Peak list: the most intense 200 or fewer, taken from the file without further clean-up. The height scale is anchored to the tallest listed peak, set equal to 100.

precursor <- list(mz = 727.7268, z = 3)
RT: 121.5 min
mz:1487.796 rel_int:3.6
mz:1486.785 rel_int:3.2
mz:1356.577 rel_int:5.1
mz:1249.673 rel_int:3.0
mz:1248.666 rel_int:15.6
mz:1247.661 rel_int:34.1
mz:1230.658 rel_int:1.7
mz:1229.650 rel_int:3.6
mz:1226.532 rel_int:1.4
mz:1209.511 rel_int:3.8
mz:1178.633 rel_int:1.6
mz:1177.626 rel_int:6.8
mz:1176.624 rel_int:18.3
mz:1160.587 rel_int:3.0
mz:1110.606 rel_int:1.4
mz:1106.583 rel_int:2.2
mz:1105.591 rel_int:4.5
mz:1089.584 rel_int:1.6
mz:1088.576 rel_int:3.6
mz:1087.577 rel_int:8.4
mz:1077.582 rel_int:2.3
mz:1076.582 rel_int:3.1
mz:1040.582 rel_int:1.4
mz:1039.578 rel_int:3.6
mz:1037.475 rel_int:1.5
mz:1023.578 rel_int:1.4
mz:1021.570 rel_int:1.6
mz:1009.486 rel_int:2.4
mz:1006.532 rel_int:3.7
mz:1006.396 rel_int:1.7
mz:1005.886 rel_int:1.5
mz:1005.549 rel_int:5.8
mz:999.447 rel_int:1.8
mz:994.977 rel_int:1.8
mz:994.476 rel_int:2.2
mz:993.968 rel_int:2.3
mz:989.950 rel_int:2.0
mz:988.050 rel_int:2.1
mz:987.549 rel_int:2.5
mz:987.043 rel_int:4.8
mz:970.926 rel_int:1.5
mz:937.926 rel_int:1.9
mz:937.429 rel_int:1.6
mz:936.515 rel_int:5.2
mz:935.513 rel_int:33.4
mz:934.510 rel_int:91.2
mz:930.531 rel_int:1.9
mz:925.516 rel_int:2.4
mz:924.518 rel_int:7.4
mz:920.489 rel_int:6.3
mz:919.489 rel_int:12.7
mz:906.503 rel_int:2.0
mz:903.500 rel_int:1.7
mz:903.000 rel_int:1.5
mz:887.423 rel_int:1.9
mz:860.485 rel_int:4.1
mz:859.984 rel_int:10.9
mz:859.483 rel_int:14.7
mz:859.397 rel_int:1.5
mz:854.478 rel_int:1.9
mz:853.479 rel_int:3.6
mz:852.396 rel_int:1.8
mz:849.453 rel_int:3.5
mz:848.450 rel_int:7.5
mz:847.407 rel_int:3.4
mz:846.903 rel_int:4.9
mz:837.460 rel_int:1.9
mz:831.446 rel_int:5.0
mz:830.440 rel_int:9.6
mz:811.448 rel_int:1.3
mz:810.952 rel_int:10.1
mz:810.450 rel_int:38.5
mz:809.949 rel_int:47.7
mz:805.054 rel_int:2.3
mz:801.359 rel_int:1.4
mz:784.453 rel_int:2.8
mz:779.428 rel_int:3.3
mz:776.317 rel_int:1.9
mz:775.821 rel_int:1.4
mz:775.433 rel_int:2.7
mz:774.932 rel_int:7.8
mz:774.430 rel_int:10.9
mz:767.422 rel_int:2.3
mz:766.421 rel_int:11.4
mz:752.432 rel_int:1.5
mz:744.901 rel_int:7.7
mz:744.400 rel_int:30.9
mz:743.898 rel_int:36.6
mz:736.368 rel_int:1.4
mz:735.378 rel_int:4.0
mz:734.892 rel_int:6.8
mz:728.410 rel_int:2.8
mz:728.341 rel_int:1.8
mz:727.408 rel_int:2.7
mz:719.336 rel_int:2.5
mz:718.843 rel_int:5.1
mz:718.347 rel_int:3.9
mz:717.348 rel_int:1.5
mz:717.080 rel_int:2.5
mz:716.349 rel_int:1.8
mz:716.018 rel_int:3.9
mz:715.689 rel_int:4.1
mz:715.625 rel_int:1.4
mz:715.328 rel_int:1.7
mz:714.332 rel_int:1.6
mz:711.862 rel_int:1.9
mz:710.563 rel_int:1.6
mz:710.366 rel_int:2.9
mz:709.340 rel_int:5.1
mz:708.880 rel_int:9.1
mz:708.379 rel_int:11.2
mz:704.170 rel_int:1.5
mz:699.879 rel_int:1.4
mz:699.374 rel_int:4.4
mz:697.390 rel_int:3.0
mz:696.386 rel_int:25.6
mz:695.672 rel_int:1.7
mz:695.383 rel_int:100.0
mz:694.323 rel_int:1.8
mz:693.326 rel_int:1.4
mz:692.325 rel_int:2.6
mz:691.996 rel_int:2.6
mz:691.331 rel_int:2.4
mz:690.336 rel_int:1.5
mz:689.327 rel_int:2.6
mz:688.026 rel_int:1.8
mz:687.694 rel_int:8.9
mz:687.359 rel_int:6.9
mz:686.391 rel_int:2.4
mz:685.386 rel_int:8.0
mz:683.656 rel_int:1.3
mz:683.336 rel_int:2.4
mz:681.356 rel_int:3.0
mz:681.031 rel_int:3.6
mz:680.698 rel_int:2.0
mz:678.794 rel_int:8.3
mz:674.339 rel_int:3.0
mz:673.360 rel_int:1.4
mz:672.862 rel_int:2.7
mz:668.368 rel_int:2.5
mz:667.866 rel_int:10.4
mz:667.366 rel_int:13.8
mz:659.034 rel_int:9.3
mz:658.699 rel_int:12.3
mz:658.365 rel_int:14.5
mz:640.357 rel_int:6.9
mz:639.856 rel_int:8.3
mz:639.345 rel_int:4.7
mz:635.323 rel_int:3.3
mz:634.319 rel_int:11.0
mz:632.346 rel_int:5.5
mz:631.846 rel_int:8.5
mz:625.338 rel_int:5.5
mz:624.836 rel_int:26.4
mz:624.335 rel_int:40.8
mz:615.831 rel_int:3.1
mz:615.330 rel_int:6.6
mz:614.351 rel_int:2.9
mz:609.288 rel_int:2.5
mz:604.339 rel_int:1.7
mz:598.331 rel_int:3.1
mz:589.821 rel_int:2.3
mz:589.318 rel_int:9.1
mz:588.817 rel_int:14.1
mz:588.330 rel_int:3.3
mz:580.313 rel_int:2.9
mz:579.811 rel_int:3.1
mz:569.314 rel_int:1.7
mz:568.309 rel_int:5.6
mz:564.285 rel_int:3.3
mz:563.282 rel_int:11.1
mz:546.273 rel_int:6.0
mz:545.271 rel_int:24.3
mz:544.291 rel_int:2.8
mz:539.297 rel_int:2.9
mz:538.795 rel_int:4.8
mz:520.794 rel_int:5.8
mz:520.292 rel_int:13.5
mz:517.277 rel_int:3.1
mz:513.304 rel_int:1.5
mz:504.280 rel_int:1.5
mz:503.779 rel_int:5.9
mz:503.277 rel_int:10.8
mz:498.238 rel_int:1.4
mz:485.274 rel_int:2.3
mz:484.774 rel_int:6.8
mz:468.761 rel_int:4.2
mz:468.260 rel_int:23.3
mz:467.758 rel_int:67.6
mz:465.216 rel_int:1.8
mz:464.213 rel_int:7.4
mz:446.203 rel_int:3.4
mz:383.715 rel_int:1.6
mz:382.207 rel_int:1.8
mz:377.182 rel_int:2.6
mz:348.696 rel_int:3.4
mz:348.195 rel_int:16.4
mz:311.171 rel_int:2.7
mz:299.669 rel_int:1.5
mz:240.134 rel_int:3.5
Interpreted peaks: 240.134: AAP internal | 299.669: y6²⁺ | 311.171: AAPA internal | 348.195: y7²⁺ | 348.696: y7²⁺ M+1 | 377.182: b4 | 383.715: y8²⁺ | 446.203: b5-H2O | 464.213: b5 | 465.216: b5 M+1 | 467.758: y10²⁺ | 468.260: y10²⁺ M+1 | 468.761: y10²⁺ M+2 | 503.277: y11²⁺ | 503.779: y11²⁺ M+1 | 504.280: y11²⁺ M+2 | 538.795: y12²⁺ | 539.297: y12²⁺ M+1 | 545.271: b6-H2O | 546.273: b6-H2O M+1 | 563.282: b6 | 564.285: b6 M+1 | 579.811: y13-NH3²⁺ | 580.313: y13-NH3²⁺ M+1 | 588.330: y13²⁺ | 598.331: y6 | 631.846: y14²⁺ | 632.346: y14²⁺ M+1 | 634.319: b7 | 635.323: b7 M+1 | 658.365: y15-H2O²⁺ | 667.366: y15²⁺ | 667.866: y15²⁺ M+1 | 668.368: y15²⁺ M+2 | 695.383: y7 | 696.386: y7 M+1 | 697.390: y7 M+2 | 718.347: b8-NH3 | 766.421: y8 | 767.422: y8 M+1 | 774.430: y17²⁺ | 774.932: y17²⁺ M+1 | 775.433: y17²⁺ M+2 | 809.949: y18²⁺ | 810.450: y18²⁺ M+1 | 810.952: y18²⁺ M+2 | 811.448: y18²⁺ M+3 | 830.440: b9-H2O | 831.446: b9-H2O M+1 | 837.460: y9 | 848.450: b9 | 849.453: b9 M+1 | 859.483: y19²⁺ | 859.984: y19²⁺ M+1 | 860.485: y19²⁺ M+2 | 903.000: y20²⁺ | 903.500: y20²⁺ M+1 | 919.489: b10 | 920.489: b10 M+1 | 934.510: y10 | 935.513: y10 M+1 | 936.515: y10 M+2 | 987.043: y22²⁺ | 987.549: y22²⁺ M+1 | 988.050: y22²⁺ M+2 | 1005.549: y11 | 1076.582: y12 | 1077.582: y12 M+1 | 1087.577: b12-H2O | 1088.576: b12-H2O M+1 | 1089.584: b12-H2O M+2 | 1105.591: b12 | 1176.624: b13 | 1177.626: b13 M+1 | 1178.633: b13 M+2 | 1229.650: b14-H2O | 1230.658: b14-H2O M+1 | 1247.661: b14 | 1248.666: b14 M+1 | 1249.673: b14 M+2 | 1486.785: b17 | 1487.796: b17 M+1
Best match: [Gln->pyro-Glu]-QPPASVATLASVAAPAAPPASAPR, secure, 99%
Formula: C97H157N27O30; Mass error: -0.2 ppm; Cleavages seen: 15 of 23; From protein: Splicing factor, arginine/serine-rich 19 (Scaf1, Q5U4C3); Species: Mus musculus; Precursor neutral mass: 2180.159 Da; Residues whose order the peaks leave open: Q1-P2, P3-A4, T8-L9, P19-R24

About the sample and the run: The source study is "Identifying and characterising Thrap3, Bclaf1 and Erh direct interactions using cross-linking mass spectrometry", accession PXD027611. Species: Mus musculus. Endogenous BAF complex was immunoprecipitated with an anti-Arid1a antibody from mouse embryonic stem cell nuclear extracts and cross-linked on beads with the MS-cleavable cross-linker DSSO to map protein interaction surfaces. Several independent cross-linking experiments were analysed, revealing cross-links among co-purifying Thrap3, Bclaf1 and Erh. Nuclear extract anti-ARID1A IP on Protein G Dynabeads, on-bead DSSO cross-linking, Tris quench, LysC/trypsin digestion, high-pH reversed-phase fractionation (8 fractions), nanoLC C18 Orbitrap Lumos, CID-MS2/MS3 targeted on DSSO mass difference. Sample conditions: strain: mouse embryonic stem cells; material: nuclear extract; treatment: DSSO cross-linking; extract: anti-ARID1A immunoprecipitation, high-pH reversed-phase fractionated. Proteolysis was carried out with trypsin. Instrument: Orbitrap Fusion Lumos (fragmentation by CID).